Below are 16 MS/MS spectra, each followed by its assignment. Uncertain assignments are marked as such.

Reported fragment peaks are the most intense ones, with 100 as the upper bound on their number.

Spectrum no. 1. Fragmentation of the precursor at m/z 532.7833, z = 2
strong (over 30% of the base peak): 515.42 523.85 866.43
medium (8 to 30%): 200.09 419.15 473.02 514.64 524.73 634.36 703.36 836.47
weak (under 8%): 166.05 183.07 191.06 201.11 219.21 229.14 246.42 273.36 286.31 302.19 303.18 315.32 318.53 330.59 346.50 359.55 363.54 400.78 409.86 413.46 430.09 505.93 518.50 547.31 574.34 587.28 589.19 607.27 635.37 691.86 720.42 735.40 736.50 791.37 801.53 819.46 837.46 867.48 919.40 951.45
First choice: LDTTSSTLAR (0.99)
Modifications: none
Precursor mass error: +1.0 ppm
Neutral mass: 1063.552 Da
Residues whose order the peaks leave open: L1-D2, S6-R10
Annotation:
y8-H2O++ 409.86
y8++ 419.15
prec-H2O++ 523.85
y5 547.31
y6 634.36
y6 M+1 635.37
y7 735.40
y7 M+1 736.50
y8 836.47
y8 M+1 837.46

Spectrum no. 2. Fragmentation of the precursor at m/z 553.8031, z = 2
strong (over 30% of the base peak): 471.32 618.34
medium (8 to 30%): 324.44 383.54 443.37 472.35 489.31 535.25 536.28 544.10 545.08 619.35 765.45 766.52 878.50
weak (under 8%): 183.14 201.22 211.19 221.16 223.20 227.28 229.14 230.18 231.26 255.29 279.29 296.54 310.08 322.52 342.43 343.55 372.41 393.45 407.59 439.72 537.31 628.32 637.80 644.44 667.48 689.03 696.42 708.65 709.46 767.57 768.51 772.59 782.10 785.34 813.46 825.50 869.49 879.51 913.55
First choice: EVIFPQAFR (0.99)
Modifications: none
Precursor mass error: -0.3 ppm
Neutral mass: 1105.592 Da
Residues whose order the peaks leave open: E1-V2, P5-A7, F8-R9
Annotation:
a2 201.22
b2-H2O 211.19
b2 229.14
b3 342.43
y6++ 383.54
y7++ 439.72
b4-H2O 471.32
b4-H2O M+1 472.35
b4 489.31
prec-H2O++ 545.08
y5 618.34
y5 M+1 619.35
b6-H2O 696.42
y6 765.45
y6 M+1 766.52
b7 785.34
y7 878.50
y7 M+1 879.51

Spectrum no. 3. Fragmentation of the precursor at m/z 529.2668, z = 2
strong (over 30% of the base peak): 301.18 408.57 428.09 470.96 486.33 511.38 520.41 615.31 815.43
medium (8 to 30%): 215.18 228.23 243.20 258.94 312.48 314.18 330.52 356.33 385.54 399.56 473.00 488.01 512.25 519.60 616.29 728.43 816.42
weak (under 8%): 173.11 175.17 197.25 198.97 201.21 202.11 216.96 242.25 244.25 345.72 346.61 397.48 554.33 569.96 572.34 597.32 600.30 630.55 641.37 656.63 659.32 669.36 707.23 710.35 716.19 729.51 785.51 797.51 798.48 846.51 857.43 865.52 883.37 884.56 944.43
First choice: LESLESSHR (0.99)
Modifications: none
Precursor mass error: -0.9 ppm
Neutral mass: 1056.519 Da
Residues whose order the peaks leave open: S6-H8
Annotation:
y1 175.17
a2 215.18
b2 243.20
y7++ 408.57
y8++ 473.00
y4 486.33
prec-H2O++ 520.41
b5-H2O 554.33
b5 572.34
y5 615.31
y5 M+1 616.29
y6 728.43
y6 M+1 729.51
y7-H2O 797.51
y7 815.43
y7 M+1 816.42
y8 944.43

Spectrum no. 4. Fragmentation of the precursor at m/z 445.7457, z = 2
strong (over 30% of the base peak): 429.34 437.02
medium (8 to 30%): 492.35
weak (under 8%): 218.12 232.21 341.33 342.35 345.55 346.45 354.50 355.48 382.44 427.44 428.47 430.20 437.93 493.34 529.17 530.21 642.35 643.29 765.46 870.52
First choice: QGGGVFLGR (0.90)
Modifications: none
Precursor mass error: -0.2 ppm
Neutral mass: 889.477 Da
Residues whose order the peaks leave open: Q1-V5, F6-L7, G8-R9
Annotation:
y2 232.21
prec-H2O++ 437.02
y4 492.35
y4 M+1 493.34
b6-NH3 529.17
b6-NH3 M+1 530.21
b7-NH3 642.35
b7-NH3 M+1 643.29

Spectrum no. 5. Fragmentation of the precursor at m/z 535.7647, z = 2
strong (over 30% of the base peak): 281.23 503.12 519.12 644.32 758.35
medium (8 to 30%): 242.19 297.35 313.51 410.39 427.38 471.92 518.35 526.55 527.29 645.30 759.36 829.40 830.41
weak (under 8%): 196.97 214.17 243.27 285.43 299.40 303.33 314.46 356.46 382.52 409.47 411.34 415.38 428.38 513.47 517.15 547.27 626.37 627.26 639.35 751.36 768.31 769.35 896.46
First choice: GAIANPDEQR (0.99)
Modifications: none
Precursor mass error: -0.4 ppm
Neutral mass: 1069.515 Da
Residues whose order the peaks leave open: G1-A2
Annotation:
a3 214.17
b3 242.19
y2 303.33
b5 427.38
b5 M+1 428.38
y8++ 471.92
y4 547.27
y5-H2O 626.37
b7 639.35
y5 644.32
y5 M+1 645.30
b8-NH3 751.36
y6 758.35
y6 M+1 759.36
b8 768.31
b8 M+1 769.35
y7 829.40
y7 M+1 830.41
b9 896.46

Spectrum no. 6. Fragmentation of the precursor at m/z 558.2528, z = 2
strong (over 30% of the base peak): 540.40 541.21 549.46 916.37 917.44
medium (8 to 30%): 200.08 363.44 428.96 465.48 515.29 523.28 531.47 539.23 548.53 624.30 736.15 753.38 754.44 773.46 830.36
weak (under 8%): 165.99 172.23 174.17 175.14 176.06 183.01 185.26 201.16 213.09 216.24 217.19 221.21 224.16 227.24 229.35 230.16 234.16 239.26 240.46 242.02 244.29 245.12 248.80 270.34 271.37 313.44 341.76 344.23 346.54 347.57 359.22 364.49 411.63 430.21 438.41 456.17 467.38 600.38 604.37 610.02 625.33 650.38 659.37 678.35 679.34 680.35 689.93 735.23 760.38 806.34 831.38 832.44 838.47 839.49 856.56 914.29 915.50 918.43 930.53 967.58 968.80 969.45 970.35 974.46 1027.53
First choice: AQYEADQYK (0.98)
Modifications: none
Precursor mass error: -1.8 ppm
Neutral mass: 1114.491 Da
Residues whose order the peaks leave open: A1-Q2, A5-D6
Annotation:
b2-NH3 183.01
b2 200.08
prec-H2O++ 549.46
y5 624.30
y5 M+1 625.33
b6 678.35
y6 753.38
y6 M+1 754.44
b7 806.34
y7 916.37
y7 M+1 917.44
b8 969.45
b8 M+1 970.35

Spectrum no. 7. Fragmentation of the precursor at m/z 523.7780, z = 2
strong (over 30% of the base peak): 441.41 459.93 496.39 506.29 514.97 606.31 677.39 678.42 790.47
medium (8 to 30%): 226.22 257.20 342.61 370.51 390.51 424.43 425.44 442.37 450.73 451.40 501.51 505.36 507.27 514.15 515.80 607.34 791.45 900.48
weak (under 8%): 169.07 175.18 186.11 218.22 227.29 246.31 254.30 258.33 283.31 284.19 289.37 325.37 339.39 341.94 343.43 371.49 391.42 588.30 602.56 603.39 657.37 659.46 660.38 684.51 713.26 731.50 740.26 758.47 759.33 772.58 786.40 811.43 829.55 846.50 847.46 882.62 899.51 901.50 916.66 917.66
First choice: AGQLASETAAK (0.99)
Modifications: none
Precursor mass error: +1.0 ppm
Neutral mass: 1045.541 Da
Residues whose order the peaks leave open: A1-G2, S6-E7
Annotation:
y2 218.22
b3 257.20
y3 289.37
y7++ 339.39
b4 370.51
b4 M+1 371.49
y4 390.51
b5-NH3 424.43
b5 441.41
b5 M+1 442.37
y9++ 459.93
prec-H2O++ 514.97
y6 606.31
y6 M+1 607.34
b7 657.37
y7-H2O 659.46
y7 677.39
y7 M+1 678.42
b8 758.47
b8 M+1 759.33
y8 790.47
y8 M+1 791.45
b9-H2O 811.43
b9 829.55
b10-H2O 882.62
b10 900.48

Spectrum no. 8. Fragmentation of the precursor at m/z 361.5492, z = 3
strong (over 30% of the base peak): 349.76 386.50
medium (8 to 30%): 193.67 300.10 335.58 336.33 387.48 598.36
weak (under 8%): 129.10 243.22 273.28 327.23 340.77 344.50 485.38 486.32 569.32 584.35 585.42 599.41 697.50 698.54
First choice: IKQDIVPNR (0.90)
Modifications: none
Precursor mass error: +1.3 ppm
Neutral mass: 1081.626 Da
Residues whose order the peaks leave open: I1-V6, P7-R9
Annotation:
y3++ 193.67
y5++ or b5++ 300.10
y3 386.50
y3 M+1 387.48
y5 or b5 598.36
b6 697.50
b6 M+1 698.54

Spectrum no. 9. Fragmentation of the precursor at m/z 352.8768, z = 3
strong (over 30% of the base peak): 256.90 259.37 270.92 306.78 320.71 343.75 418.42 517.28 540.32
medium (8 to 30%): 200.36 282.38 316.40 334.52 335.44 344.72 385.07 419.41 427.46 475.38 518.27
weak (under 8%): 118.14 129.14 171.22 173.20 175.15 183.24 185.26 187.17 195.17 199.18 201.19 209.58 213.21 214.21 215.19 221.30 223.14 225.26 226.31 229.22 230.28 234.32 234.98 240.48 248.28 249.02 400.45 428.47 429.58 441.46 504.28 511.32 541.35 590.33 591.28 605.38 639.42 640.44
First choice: AKQVLVENR (0.95)
Modifications: none
Precursor mass error: -0.2 ppm
Neutral mass: 1055.609 Da
Residues whose order the peaks leave open: A1-K2, Q3-V4, N8-R9
Annotation:
b2 200.36
y4++ 259.37
b5++ 270.92
b7++ 385.07
y3-H2O 400.45
y3 418.42
y3 M+1 419.41
b4 427.46
b4 M+1 428.47
y7++ 429.58
y4 517.28
y4 M+1 518.27
b5 540.32
b5 M+1 541.35
b6 639.42
b6 M+1 640.44

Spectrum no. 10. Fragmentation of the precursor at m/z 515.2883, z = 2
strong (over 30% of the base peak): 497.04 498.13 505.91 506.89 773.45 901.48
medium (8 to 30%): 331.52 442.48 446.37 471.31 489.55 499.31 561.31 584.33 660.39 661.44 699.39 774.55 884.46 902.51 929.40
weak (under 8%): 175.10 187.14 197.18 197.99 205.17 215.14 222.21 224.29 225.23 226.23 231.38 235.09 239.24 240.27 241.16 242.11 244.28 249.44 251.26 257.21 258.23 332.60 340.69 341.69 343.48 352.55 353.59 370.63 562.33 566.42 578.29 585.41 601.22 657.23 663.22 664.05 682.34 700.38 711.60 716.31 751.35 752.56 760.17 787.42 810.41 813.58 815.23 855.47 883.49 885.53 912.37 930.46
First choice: KQIVDDGVR (0.99)
Modifications: none
Precursor mass error: +0.6 ppm
Neutral mass: 1028.562 Da
Residues whose order the peaks leave open: G7-V8
Annotation:
y1 175.10
b2-H2O 239.24
b2-NH3 240.27
y8-H2O++ 442.48
y4 446.37
prec-H2O++ 505.91
y5 561.31
y5 M+1 562.33
b5-H2O 566.42
b5 584.33
b5 M+1 585.41
y6 660.39
y6 M+1 661.44
b6-NH3 682.34
b6 699.39
b6 M+1 700.38
y7 773.45
y7 M+1 774.55
b8 855.47
y8-H2O 883.49
y8-NH3 884.46
y8-NH3 M+1 885.53
y8 901.48
y8 M+1 902.51

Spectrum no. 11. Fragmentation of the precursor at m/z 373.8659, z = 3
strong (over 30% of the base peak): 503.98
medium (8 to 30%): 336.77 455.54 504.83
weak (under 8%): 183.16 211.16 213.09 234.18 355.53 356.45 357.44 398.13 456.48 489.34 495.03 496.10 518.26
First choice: LPDYLFHSK (0.99)
Modifications: none
Precursor mass error: -0.2 ppm
Neutral mass: 1118.576 Da
Residues whose order the peaks leave open: D3-L5, F6-K9
Annotation:
y7++ 455.54
y8-H2O++ 495.03
y8++ 503.98
y4 518.26

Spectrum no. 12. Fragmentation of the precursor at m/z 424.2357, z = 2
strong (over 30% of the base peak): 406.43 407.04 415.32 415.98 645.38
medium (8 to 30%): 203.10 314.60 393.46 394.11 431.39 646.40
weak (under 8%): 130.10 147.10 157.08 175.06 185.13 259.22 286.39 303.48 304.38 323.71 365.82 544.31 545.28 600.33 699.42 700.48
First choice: TTTLQQR (0.99)
Modifications: none
Precursor mass error: +1.1 ppm
Neutral mass: 846.457 Da
Residues whose order the peaks leave open: Q6-R7
Annotation:
y1-H2O 157.08
b2-H2O 185.13
b2 203.10
prec-H2O++ 415.32
y3 431.39
y4 544.31
b5 545.28
y5 645.38
y5 M+1 646.40

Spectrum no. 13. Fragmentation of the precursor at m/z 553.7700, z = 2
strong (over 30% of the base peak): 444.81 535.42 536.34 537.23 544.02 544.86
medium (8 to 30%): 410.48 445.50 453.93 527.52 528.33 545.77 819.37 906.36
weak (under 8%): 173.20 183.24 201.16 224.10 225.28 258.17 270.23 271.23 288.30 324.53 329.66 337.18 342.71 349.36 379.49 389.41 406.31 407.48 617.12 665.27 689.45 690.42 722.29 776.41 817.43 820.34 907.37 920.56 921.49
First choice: VTSPGSTADGSK (0.90)
Modifications: none
Precursor mass error: +0.3 ppm
Neutral mass: 1105.525 Da
Residues whose order the peaks leave open: V1-T2, P4-K12
Annotation:
b2 201.16
b3-H2O 270.23
y9++ 410.48
y10-H2O++ 444.81
y10++ 453.93
prec-H2O++ 544.86
y9 819.37
y9 M+1 820.34
y10 906.36
y10 M+1 907.37

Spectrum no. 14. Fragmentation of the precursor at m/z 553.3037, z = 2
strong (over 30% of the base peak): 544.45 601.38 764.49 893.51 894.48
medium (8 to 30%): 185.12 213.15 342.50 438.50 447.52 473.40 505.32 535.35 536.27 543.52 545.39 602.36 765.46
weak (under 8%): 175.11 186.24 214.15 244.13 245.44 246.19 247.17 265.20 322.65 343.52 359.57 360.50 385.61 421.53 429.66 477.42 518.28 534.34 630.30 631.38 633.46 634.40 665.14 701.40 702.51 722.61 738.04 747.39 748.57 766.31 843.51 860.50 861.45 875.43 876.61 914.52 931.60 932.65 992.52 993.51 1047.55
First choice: IVEYGANIAR (0.99)
Modifications: none
Precursor mass error: +0.1 ppm
Neutral mass: 1104.593 Da
Residues whose order the peaks leave open: G5-A6, N7-I8
Annotation:
y1 175.11
a2 185.12
b2 213.15
y2 246.19
y8-H2O++ 438.50
y8++ 447.52
y4 473.40
a4 477.42
b4 505.32
a5 534.34
y6 601.38
y6 M+1 602.36
b6 633.46
b6 M+1 634.40
y7 764.49
y7 M+1 765.46
b8-NH3 843.51
b8 860.50
b8 M+1 861.45
y8 893.51
y8 M+1 894.48
b9 931.60
b9 M+1 932.65
y9 992.52
y9 M+1 993.51

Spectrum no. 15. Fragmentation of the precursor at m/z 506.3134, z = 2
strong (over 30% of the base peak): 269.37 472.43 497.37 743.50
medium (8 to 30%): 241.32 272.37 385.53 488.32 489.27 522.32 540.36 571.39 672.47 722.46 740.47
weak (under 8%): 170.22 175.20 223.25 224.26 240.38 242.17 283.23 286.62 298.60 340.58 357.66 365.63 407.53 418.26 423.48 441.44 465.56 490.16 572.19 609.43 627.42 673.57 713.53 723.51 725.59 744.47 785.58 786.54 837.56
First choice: LPLVVSLDR (0.30)
Neutral mass: 1010.612 Da
Annotation:
b4 423.48
prec-H2O++ 497.37
b5 522.32
y5-H2O 571.39
y5-H2O M+1 572.19
b6 609.43
b7 722.46
b7 M+1 723.51
b8 837.56

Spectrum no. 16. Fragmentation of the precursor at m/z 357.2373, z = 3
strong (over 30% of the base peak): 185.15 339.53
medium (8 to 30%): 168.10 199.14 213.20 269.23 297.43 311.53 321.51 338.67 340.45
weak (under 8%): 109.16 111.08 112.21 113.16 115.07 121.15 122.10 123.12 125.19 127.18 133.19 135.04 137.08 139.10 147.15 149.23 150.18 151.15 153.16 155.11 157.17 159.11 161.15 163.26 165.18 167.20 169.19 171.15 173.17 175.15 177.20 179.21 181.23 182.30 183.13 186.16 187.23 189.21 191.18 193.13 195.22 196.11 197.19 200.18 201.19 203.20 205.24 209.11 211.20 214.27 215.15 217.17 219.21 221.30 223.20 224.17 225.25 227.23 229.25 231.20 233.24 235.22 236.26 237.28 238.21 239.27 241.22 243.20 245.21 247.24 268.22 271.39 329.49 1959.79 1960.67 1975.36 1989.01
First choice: unidentified
Neutral mass: 1068.690 Da

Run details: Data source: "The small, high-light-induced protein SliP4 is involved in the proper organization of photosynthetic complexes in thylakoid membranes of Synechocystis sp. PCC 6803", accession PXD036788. The material is from Synechocystis sp. PCC 6803. Anti-FLAG pull-down of SliP4:3xFLAG from solubilised membranes, clear-native/SDS-PAGE, Coomassie-stained bands/spots excised, in-gel trypsin digestion; LTQ Orbitrap Velos with CID ion-trap MS/MS. The peptides come from proteins digested with trypsin. Instrument | LTQ Orbitrap Velos. MS2 resolution: low (0.5 m/z tolerance).